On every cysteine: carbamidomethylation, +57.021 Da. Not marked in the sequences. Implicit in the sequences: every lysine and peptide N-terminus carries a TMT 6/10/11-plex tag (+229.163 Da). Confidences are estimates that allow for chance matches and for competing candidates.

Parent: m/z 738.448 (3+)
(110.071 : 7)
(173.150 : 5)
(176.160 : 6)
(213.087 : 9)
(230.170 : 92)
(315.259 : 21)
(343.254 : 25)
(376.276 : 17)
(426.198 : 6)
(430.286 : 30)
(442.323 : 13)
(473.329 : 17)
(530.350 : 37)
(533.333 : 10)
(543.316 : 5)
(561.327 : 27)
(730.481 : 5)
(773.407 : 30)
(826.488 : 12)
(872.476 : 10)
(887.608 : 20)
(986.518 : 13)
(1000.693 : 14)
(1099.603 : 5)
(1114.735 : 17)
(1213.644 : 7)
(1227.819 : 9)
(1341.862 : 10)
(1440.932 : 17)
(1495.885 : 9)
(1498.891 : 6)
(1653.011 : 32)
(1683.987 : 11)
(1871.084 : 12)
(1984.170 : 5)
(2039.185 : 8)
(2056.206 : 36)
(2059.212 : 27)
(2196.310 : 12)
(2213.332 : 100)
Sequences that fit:
  ISMPDVNLNLKGPK	near certain
Formula: C91[13C]12H176N21[15N]3O26S; Calculated monoisotopic mass: 2212.3222 Da; Intensity explained: 80%; Source protein: Neuroblast differentiation-associated protein AHNAK (AHNAK, Q09666); Location: 2184-2197; Observed mass: 2212.322 Da
Assignments:
m/z 376.276: y1
m/z 473.329: y2
m/z 530.350: y3
m/z 887.608: y4
m/z 1000.693: y5
m/z 1114.735: y6
m/z 1227.819: y7
m/z 1341.862: y8
m/z 1440.932: y9
m/z 1653.011: y11
m/z 1871.084: y13
m/z 343.254: b1
m/z 430.286: b2
m/z 561.327: b3
m/z 773.407: b5
m/z 872.476: b6
m/z 986.518: b7
m/z 1099.603: b8
m/z 1213.644: b9
m/z 1683.987: b11
m/z 543.316: b3-H2O
m/z 315.259: a1
m/z 533.333: a3
m/z 2213.332: prec
m/z 213.087: PD internal
m/z 426.198: PDVN internal
m/z 230.170: whole tag

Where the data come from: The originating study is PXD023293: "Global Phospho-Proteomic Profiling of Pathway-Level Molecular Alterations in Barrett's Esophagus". The sample was obtained from Homo sapiens. Conditions of this sample: material: esophageal biopsy; multiplexed: Barrett's esophagus, paired adjacent normal and non-Barrett's control biopsies. The peptides result from digestion with trypsin. Measurements were performed with Q Exactive HF-X as the instrument. The software merged each recognised isotope cluster into one peak at charge 1.